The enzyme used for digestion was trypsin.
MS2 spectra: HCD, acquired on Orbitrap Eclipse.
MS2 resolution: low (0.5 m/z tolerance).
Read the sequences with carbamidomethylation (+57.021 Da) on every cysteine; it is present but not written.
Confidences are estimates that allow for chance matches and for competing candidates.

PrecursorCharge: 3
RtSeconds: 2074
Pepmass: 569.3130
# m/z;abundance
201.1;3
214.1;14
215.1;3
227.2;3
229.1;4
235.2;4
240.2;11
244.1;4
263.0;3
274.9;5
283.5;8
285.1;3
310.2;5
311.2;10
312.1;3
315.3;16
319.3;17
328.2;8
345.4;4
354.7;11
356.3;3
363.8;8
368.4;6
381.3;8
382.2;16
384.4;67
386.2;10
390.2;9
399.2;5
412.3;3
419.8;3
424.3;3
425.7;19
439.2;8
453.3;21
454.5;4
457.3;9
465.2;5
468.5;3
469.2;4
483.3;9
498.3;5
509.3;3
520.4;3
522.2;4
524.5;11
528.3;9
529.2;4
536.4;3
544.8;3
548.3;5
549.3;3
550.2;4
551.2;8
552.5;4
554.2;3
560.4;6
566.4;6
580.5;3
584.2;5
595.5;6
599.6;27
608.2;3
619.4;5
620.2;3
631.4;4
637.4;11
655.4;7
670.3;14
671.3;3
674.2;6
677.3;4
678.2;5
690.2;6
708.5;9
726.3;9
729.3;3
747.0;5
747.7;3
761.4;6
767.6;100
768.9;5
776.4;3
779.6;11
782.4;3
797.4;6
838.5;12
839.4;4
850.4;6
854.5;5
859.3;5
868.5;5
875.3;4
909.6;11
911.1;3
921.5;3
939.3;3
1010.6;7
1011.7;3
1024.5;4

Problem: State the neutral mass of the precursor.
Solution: The calculation (m/z − 1.00728) × 3 returns 1704.917 Da.

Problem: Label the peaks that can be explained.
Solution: b3+ 214.1; b4+ 311.2; y3+ 315.3; b5+ 382.2; y9++ 384.4; y4+ 386.2; b10-H2O++ 390.2; y10++ 419.8; b6+ 453.3; b6+ M+1 454.5; y5+ 457.3; y6+ 528.3; y6+ M+1 529.2; y8+ 670.3; y8+ M+1 671.3; y18++ 747.0; y9+ 767.6; y19++ 782.4; b10+ 797.4; y10+ 838.5; y10+ M+1 839.4; b11+ 868.5; y11+ 909.6; y12+ 1010.6; y12+ M+1 1011.7

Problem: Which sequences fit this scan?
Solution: AAAPAAAATTAAPAAAAAPAK [99%]